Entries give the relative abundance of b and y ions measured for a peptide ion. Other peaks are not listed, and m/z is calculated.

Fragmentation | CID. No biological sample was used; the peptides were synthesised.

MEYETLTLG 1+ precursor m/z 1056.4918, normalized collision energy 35
553.196 5 b4
654.244 2 b5
767.328 32 b6
868.376 28 b7
981.460 100 b8

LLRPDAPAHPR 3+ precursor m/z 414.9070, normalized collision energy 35
175.119 4 y1
205.119 8 y3^2
240.638 2 y4^2
272.172 21 y2
289.164 43 y5^2
298.182 2 b5^2
324.682 100 y6^2
333.700 9 b6^2
382.196 12 y7^2
383.277 3 b3
409.231 27 y3
430.722 2 y8^2
480.329 18 b4
486.275 11 b9^2
508.773 13 y9^2
565.315 12 y10^2
577.320 12 y5
595.356 56 b5
648.358 2 y6
666.393 28 b6
834.483 7 b8

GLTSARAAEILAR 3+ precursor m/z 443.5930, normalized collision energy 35
171.113 10 b2
175.119 7 y1
180.124 1 y3^2
236.666 7 y4^2
246.156 17 y2
272.160 8 b3
293.669 1 b6^2
301.187 2 y5^2
329.188 10 b7^2
336.706 19 y6^2
359.193 31 b4
364.706 15 b8^2
372.224 2 y7^2
429.227 13 b9^2
430.230 8 b5
450.275 6 y8^2
472.324 21 y4
485.769 39 b10^2
529.309 36 y10^2
542.311 10 b11^2
577.830 3 b12^2
579.833 100 y11^2
586.331 8 b6
601.367 18 y5
657.368 4 b7
672.404 2 y6
728.405 2 b8
743.441 1 y7
857.448 3 b9

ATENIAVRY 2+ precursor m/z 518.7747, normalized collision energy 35
173.092 5 b2
182.081 13 y1
302.135 2 b3
311.190 1 y5^2
338.182 84 y2
416.178 7 b4
428.238 51 b8^2
432.732 13 y7^2
437.251 31 y3
483.256 6 y8^2
508.288 100 y4
529.262 30 b5
600.299 11 b6
621.372 11 y5
699.367 30 b7
735.415 20 y6
855.468 35 b8
864.457 17 y7

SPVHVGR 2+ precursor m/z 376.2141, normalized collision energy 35
175.119 13 y1
185.092 15 b2
232.140 19 y2
234.638 36 y4^2
284.160 61 b3
289.158 3 b6^2
331.209 41 y3
332.698 59 y6^2
421.219 14 b4
468.268 100 y4
520.288 11 b5
567.336 36 y5
577.309 3 b6
664.389 1 y6

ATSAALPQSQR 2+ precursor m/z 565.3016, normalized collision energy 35
303.178 1 y2
331.161 2 b4
390.210 3 y3
402.198 10 b5
435.743 2 y8^2
479.259 20 y9^2
515.282 39 b6
518.268 1 y4
529.783 1 y10^2
615.321 100 y5
728.405 29 y6
740.394 2 b8
799.442 14 y7
870.479 2 y8
955.484 2 b10
957.511 3 y9

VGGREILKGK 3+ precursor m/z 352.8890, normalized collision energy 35
157.097 2 b2
204.134 1 y2
223.160 1 y4^2
279.702 4 y5^2
306.677 2 b6^2
332.229 3 y3
344.224 8 y6^2
427.266 1 b8^2
445.313 4 y4
450.785 20 y8^2
455.777 2 b9^2
479.296 100 y9^2
499.262 3 b5

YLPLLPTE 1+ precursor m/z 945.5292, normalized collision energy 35
346.161 14 y3
374.207 5 b3
459.245 14 y4
487.292 25 b4
572.329 21 y5
600.376 100 b5
669.382 50 y6
697.428 2 b6
798.476 5 b7

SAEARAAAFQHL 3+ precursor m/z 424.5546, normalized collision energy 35
132.102 2 y1
159.076 9 b2
199.113 1 y3^2
269.161 1 y2
272.648 3 y4^2
288.119 2 b3
293.651 2 b6^2
308.166 3 y5^2
329.169 6 b7^2
343.685 1 y6^2
359.156 2 b4
364.688 8 b8^2
379.203 2 y7^2
397.219 4 y3
438.222 1 b9^2
457.254 3 y8^2
492.772 27 y9^2
502.251 1 b10^2
515.257 3 b5
544.288 11 y4
557.294 100 y10^2
570.781 7 b11^2
586.294 2 b6
592.812 6 y11^2
615.325 9 y5
657.331 1 b7
728.369 2 b8

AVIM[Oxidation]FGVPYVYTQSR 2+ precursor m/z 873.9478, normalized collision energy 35
431.232 2 b4
491.257 5 y4
578.301 5 b5
635.322 6 b6
654.321 13 y5
732.353 5 y12^2
734.391 50 b7
753.389 4 y6
788.895 10 y13^2
916.452 1 y7
994.507 3 b9
1013.505 100 y8
1093.575 9 b10
1112.573 5 y9
1169.595 15 y10
1256.638 4 b11
1316.663 7 y11

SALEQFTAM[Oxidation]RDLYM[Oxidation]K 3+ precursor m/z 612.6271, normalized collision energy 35
272.160 5 b3
401.203 4 b4
494.733 3 y7^2
529.262 3 b5
530.252 9 y8^2
570.296 2 y4
580.776 12 y9^2
633.793 1 b11^2
654.310 19 y10^2
676.330 2 b6
690.335 1 b12^2
718.339 35 y11^2
777.378 1 b7
782.860 65 y12^2
839.402 100 y13^2
841.424 2 y6
845.384 2 b14^2
874.921 1 y14^2